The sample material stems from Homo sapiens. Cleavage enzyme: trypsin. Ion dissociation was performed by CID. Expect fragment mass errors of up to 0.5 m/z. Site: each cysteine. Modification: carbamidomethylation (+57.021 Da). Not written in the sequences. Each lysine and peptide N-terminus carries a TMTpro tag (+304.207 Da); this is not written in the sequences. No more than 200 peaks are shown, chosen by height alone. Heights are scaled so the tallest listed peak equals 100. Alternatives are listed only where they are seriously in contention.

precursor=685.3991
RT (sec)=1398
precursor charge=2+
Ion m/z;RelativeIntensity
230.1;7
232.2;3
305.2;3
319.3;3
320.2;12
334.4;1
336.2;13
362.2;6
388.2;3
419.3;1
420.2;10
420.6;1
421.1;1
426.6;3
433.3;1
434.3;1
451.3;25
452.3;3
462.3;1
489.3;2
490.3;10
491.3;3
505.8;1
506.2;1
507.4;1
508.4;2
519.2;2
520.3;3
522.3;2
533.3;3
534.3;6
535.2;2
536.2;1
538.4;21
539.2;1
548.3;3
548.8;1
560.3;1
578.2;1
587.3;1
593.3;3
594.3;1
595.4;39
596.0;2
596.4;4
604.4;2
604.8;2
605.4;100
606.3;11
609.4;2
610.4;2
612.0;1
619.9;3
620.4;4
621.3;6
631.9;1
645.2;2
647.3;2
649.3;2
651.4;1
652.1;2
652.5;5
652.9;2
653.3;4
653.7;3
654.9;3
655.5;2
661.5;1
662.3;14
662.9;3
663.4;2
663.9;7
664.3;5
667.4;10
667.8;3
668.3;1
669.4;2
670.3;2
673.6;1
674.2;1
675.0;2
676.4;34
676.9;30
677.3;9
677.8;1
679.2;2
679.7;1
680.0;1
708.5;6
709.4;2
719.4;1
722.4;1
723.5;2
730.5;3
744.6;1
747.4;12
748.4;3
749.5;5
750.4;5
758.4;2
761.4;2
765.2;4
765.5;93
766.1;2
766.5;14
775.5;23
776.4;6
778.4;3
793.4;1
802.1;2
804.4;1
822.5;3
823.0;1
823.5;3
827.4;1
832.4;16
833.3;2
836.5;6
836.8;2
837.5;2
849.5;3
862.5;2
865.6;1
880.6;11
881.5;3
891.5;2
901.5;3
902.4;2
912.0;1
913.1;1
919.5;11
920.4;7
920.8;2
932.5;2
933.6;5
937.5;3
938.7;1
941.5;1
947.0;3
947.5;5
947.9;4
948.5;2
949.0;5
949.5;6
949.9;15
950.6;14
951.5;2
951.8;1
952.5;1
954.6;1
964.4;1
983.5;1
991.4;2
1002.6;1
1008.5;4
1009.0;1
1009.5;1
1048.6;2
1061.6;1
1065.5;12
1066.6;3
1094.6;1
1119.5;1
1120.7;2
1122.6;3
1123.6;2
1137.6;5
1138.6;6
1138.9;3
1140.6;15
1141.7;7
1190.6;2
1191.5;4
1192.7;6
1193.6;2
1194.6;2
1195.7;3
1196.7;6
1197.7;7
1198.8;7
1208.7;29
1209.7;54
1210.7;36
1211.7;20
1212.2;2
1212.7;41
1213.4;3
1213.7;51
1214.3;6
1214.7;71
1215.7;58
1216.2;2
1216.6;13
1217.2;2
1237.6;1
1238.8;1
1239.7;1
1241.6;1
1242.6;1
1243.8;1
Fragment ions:
362.2,b1
451.3,y1
452.3,y1 iso1
490.3,b2
491.3,b2 iso1
520.3,y2-18
538.4,y2
539.2,y2 iso1
595.4,y3
605.4,b3
606.3,b3 iso1
662.3,b4
676.4,prec-18^2+
708.5,y4
709.4,y4 iso1
747.4,y5-18 or a5
765.5,y5
775.5,b5
776.4,b5 iso1
832.4,b6
833.3,b6 iso1
880.6,y6
881.5,y6 iso1
901.5,b7-18
919.5,b7
920.4,b7 iso1
1008.5,y7
Likeliest peptide: GQDGIGSK - 99%
Modifications: only the fixed ones; Formula: C46[13C]14H102N12[15N]4O19; Precursor mass error: -1.6 ppm; Bonds covered: 7 of 7; Source protein: Poly [ADP-ribose] polymerase 1 (PARP1, P09874); Protein positions: 98-105; Species: Homo sapiens